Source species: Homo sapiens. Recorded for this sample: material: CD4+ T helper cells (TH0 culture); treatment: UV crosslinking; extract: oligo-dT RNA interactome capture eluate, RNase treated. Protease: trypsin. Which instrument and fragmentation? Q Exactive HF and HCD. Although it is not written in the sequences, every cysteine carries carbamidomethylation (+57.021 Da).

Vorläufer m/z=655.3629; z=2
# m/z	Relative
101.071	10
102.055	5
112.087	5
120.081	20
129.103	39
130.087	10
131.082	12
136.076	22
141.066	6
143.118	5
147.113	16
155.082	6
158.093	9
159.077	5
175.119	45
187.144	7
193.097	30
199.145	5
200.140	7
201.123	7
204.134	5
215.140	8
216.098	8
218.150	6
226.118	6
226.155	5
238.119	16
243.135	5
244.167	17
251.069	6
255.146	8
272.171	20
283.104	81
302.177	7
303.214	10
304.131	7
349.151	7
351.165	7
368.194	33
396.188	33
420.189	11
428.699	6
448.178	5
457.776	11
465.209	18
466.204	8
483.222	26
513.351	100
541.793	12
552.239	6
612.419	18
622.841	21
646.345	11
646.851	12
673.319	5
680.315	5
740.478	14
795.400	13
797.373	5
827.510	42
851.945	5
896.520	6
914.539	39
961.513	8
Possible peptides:
- (pyro)-QGNLSSQVPLKR	99%
PTMs: cyclisation to pyroglutamate on the N-terminus
Elemental formula: C56H96N18O18
Calculated monoisotopic mass: 1308.7150 Da
Precursor error: -2.9 ppm
Explained intensity: 55%
Bonds covered: 8 of 11
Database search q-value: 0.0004
Protein: DNA-dependent protein kinase catalytic subunit (PRKDC, P78527)
Residues: 3148-3159
Measured neutral mass: 1308.711 Da
Order not fixed by the main ion series: Q1-N3, P9-L10
Interpreted peaks: 513.351 -> y4+, 283.104 -> b3+, 175.119 -> y1+, 827.510 -> y7+, 914.539 -> y8+, 368.194 -> a4+, 396.188 -> b4+, 483.222 -> b5+, 465.209 -> b5-H2O+, 612.419 -> y5+, 740.478 -> y6+, 646.851 -> prec-NH3++, 457.776 -> y8++, 303.214 -> y2+, 101.071 -> imm. Q, 158.093 -> y1-NH3+, 216.098 -> internal SQ, 201.123 -> internal LS, 141.066 -> a2+, 552.239 -> b6-H2O+, 112.087 -> imm. R-NH3, 797.373 -> b8+